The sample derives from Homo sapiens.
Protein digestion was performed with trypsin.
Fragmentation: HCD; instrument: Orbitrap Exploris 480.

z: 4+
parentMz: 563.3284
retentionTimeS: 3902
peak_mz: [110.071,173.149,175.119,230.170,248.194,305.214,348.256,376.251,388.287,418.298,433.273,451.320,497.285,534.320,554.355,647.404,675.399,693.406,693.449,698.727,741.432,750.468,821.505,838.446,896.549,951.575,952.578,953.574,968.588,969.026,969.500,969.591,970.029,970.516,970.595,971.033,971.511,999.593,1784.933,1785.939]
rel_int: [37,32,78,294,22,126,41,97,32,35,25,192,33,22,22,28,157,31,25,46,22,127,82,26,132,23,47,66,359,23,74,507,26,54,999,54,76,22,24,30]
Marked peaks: 175.12: y1 +R | 497.29: y5^2 | 418.30: b1 +(tmtpro)-I | 305.21: tag ion
Assignment: (tmtpro)-IYEK(tmtpro)DEEK(tmtpro)QR (90%)
Modified residues: a TMTpro tag on the N-terminus, a TMTpro tag on K4 and a TMTpro tag on K8
Matched intensity: 7%
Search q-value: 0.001
Protein: Glyoxalase domain-containing protein 4 (GLOD4, Q9HC38)
Location: 178-187
Organism: Homo sapiens
Precursor neutral mass: 2249.284 Da